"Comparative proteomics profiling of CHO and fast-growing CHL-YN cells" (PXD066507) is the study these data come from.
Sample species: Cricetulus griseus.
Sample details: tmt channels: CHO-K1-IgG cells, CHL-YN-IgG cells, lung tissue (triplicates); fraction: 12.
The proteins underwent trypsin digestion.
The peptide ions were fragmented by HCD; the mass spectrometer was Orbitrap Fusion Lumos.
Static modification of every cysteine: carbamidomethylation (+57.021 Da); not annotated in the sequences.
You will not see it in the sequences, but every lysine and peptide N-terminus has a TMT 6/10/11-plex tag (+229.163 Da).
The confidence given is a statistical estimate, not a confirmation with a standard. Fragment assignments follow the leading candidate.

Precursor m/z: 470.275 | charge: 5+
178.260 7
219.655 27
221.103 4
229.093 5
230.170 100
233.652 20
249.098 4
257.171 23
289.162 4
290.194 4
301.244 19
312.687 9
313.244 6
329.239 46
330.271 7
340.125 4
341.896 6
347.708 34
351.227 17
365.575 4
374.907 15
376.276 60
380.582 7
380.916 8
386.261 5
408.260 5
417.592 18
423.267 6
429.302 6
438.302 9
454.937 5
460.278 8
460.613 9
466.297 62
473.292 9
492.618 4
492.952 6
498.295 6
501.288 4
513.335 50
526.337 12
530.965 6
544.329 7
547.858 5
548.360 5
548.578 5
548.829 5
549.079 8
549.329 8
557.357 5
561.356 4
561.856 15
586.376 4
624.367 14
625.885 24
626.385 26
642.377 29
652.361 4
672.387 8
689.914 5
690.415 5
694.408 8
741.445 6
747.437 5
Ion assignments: 376.276 (y_1) | 513.335 (y_2) | 257.171 (y_2^2) | 642.377 (y_3) | 741.445 (y_4) | 329.239 (b_1) | 466.297 (b_2) | 233.652 (b_2^2) | 290.194 (b_3^2) | 694.408 (b_4) | 347.708 (b_4^2) | 526.337 (b_5^2) | 351.227 (b_5^3) | 561.856 (b_6^2) | 374.907 (b_6^3) | 625.885 (b_7^2) | 417.592 (b_7^3) | 689.914 (b_8^2) | 460.278 (b_8^3) | 498.295 (b_9^3) | 624.367 (y_3-18) | 312.687 (y_3-18^2) | 301.244 (a_1) | 438.302 (a_2) | 229.093 (internal-NN) | 429.302 (internal-KA) | 473.292 (internal-DK) | 544.329 (internal-DKA) | 557.357 (internal-KAQ) | 586.376 (internal-LDK) | 672.387 (internal-DKAQ) | 230.170 (intact tag) | 460.613 (b_8^3 isotope) | 626.385 (b_7^2 isotope) | 690.415 (b_8^2 isotope)
Sequence: VHLDKAQQNNVEHK (prob. 99%)
Modified residues: only the fixed ones | Chemical formula: C94[13C]12H174N27[15N]3O29 | Cleavages seen: 13 of 13 | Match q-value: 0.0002 | Precursor neutral mass: 2346.339 Da